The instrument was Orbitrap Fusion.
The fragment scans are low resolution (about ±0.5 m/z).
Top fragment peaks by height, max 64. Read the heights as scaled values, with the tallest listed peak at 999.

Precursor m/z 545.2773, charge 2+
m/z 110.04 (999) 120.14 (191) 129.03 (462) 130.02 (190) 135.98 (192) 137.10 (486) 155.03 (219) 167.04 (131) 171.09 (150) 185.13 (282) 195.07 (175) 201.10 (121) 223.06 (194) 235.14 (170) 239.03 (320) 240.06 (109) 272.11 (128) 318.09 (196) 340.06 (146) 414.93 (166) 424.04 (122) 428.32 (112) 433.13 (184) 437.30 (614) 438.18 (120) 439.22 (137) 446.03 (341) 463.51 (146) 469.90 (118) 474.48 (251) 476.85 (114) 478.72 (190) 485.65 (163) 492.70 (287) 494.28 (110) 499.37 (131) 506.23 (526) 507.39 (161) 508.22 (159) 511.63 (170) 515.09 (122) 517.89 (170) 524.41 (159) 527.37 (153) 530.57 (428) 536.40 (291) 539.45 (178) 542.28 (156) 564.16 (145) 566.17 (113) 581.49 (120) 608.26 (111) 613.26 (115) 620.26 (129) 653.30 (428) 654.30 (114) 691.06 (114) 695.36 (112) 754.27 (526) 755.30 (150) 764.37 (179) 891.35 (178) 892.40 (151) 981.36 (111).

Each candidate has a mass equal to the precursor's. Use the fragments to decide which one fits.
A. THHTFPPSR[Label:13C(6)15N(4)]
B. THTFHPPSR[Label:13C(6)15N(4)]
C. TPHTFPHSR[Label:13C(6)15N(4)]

Pick C, TPHTFPHSR[Label:13C(6)15N(4)]. Count of matched b and y ions: 6 for A, 5 for B and 9 for C.

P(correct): 99%
Marked peaks: 110.04 immonium H; 120.14 immonium F; 167.04 y1-H2O+; 171.09 a2+; 185.13 y1+; 272.11 y2+; 318.09 b3-H2O+; 437.30 b4+ or y7-H2O++; 446.03 y7++; 506.23 y4+; 507.39 y4+ M+1; 536.40 p-H2O++; 566.17 b5-H2O+; 653.30 y5+; 654.30 y5+ M+1; 754.27 y6+; 755.30 y6+ M+1; 891.35 y7+